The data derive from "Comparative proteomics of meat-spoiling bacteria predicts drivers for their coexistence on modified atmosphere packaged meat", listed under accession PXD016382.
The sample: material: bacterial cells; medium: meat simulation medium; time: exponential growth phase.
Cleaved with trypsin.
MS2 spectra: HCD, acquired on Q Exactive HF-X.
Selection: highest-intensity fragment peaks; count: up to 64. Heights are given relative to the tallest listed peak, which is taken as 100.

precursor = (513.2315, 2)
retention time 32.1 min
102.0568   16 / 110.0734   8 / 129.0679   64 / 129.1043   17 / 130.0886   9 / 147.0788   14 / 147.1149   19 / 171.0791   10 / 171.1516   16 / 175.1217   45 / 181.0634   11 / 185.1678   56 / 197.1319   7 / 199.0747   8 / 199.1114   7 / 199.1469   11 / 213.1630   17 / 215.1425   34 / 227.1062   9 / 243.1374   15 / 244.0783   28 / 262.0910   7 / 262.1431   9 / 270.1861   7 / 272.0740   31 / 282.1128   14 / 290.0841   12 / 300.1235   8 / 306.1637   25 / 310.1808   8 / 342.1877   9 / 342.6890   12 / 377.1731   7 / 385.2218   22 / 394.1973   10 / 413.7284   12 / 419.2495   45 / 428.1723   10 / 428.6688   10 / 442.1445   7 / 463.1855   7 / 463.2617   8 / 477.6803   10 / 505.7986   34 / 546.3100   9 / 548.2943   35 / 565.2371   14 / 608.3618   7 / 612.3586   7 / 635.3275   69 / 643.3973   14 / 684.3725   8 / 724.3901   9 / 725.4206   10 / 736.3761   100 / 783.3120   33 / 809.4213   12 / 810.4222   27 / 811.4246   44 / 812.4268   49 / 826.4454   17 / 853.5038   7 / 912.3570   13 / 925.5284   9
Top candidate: EC(cam)TSELMR (99%)
Modified residues: carbamidomethylation on C2
Molecular formula: C39H68N12O16S2
Calculated mass: 1024.4318 Da
Mass error: +16.3 ppm
Share of listed intensity explained: 31%
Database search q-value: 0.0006
Protein: DNA repair protein RadA (radA, A0A1D2KGY7)
Location: 198-205
Protein's organism: Brochothrix thermosphacta
Residues whose order the peaks leave open: E1-C2
Fragment ions: 102.0568: a1 | 175.1217: y1 | 262.0910: a2 | 272.0740: b2-H2O | 290.0841: b2 | 306.1637: y2 | 419.2495: y3 | 548.2943: y4 | 635.3275: y5 | 736.3761: y6
Looks chimeric with: IESMGMDDK (2+, m/z 513.23): 147.1149: y1 | 243.1374: b2 | 262.1431: y2 | 377.1731: y3 | 565.2371: y5 | 783.3120: y7 | 912.3570: y8